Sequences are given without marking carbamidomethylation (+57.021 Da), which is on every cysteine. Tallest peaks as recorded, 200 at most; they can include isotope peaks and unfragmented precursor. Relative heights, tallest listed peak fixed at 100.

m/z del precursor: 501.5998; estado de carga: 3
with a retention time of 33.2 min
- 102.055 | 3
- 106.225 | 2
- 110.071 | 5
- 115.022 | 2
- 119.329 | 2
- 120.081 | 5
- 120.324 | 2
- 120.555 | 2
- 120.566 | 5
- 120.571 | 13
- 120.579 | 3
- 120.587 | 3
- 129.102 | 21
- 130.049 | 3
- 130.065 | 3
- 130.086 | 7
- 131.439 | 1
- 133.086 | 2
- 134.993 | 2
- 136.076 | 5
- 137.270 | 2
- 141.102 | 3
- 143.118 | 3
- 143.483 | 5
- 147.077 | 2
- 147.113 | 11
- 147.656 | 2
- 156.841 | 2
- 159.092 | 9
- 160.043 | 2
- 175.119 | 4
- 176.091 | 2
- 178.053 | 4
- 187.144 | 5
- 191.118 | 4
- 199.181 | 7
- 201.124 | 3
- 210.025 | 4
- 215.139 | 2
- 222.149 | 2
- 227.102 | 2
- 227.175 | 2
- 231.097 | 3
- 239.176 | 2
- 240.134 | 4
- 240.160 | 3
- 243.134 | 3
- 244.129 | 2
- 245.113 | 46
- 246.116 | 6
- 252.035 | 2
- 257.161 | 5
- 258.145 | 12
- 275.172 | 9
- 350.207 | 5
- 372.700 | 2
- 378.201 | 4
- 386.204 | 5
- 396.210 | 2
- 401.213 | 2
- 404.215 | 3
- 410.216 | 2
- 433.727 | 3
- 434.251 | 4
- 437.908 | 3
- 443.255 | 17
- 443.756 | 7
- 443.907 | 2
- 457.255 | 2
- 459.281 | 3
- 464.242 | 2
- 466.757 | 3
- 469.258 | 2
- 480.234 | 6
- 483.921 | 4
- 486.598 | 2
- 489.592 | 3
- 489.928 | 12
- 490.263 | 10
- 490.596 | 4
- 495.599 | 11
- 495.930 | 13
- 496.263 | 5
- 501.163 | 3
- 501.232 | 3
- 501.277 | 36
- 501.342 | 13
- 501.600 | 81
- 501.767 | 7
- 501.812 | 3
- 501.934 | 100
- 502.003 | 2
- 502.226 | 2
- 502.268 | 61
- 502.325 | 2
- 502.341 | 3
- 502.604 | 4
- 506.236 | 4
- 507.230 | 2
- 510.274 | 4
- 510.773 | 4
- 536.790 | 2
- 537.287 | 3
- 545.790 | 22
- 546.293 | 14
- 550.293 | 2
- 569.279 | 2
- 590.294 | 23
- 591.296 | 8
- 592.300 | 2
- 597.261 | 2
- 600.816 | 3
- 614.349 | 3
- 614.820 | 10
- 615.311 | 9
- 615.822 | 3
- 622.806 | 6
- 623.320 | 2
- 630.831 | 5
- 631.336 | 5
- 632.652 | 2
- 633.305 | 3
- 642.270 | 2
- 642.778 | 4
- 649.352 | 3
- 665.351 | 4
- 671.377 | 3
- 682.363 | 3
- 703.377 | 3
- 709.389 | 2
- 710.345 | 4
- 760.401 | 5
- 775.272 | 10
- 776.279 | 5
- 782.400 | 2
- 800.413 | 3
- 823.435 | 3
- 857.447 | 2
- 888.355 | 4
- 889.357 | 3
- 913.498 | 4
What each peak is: 147.113 -> y1; 275.172 -> y2; 404.215 -> y3; 590.294 -> y4; 703.377 -> y5; 760.401 -> y6; 630.831 -> y10²⁺; 130.049 -> b1; 243.134 -> b2; 614.349 -> b5; 800.413 -> b7; 913.498 -> b8; 457.255 -> b8²⁺; 550.293 -> b9²⁺; 614.820 -> b10²⁺; 129.102 -> y1-H2O; 130.086 -> y1-NH3; 257.161 -> y2-H2O; 258.145 -> y2-NH3; 386.204 -> y3-H2O; 782.400 -> b7-H2O; 102.055 -> a1; 215.139 -> a2; 495.599 -> precursor-H2O³⁺; 495.930 -> precursor-NH3³⁺; 501.600 -> precursor³⁺; 159.092 -> W immonium; 496.263 -> precursor-NH3³⁺ M+1; 501.934 -> precursor³⁺ M+1; 502.268 -> precursor³⁺ M+2; 502.604 -> precursor³⁺ M+3; 591.296 -> y4 M+1; 592.300 -> y4 M+2; 631.336 -> y10²⁺ M+1
Hits:
1. [+27.9949]-TIKKDEGIWEQK, 0.45
2. T[+27.9949]IKKDEGIWEQK, 0.40
Too few site-determining ions to place the modification firmly.
Protein: Mitotic chromosome and X-chromosome-associated protein mix-1 (mix-1, Q09591); Location: 847-858; Species: Caenorhabditis elegans; Neutral mass: 1501.778 Da

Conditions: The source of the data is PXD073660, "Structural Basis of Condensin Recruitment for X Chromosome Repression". Derived from Caenorhabditis elegans. Sample details: treatment: BS3 cross-linking; dose: 0.5 mM BS3; extract: in-gel trypsin digest of cross-linked bands. Protease: trypsin. The instrument was Orbitrap Ascend.